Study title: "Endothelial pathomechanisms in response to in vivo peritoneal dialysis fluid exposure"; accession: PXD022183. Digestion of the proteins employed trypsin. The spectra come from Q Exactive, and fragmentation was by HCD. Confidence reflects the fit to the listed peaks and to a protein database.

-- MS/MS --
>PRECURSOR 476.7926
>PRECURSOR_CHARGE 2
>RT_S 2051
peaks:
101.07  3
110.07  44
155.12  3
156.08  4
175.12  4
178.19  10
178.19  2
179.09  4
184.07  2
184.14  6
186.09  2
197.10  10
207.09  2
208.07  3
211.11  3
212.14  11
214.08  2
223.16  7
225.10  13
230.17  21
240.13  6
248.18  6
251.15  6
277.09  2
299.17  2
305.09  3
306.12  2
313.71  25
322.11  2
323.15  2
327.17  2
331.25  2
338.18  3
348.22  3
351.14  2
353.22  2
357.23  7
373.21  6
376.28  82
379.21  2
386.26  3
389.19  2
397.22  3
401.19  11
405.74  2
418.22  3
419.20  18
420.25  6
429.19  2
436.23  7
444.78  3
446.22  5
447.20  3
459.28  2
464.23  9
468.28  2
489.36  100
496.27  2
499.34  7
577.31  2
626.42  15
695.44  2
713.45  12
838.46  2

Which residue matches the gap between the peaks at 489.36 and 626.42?
The two peaks differ by 137.06; this matches histidine (H), residue mass 137.06.

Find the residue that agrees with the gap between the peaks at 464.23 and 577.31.
They sit 113.08 apart, and that matches leucine or isoleucine (L/I) (residue mass 113.08).

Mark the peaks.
{"376.28": "y1", "489.36": "y2", "626.42": "y3", "713.45": "y4", "357.23": "y4++", "240.13": "b3", "327.17": "b4", "464.23": "b5", "577.31": "b6", "695.44": "y4-H2O", "348.22": "y4-H2O++", "446.22": "b5-H2O", "212.14": "a3", "299.17": "a4", "436.23": "a5", "468.28": "precursor-NH3++", "197.10": "int. SH-CO", "207.09": "int. SH-H2O", "223.16": "int. HI-CO", "225.10": "int. SH", "251.15": "int. HI", "338.18": "int. SHI", "110.07": "immonium H", "230.17": "intact tag"}

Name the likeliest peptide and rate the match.
APASHIK(tmt)
Assignment confidence: very likely, 85%

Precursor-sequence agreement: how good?
We calculate m/z 476.7925, so the error is +0.2 ppm.

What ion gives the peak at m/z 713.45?
m/z: 713.45 | Ion: y4 | Description: the last 4 residues (SHIK), charge 1+

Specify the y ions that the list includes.
y1, y2, y3 and y4.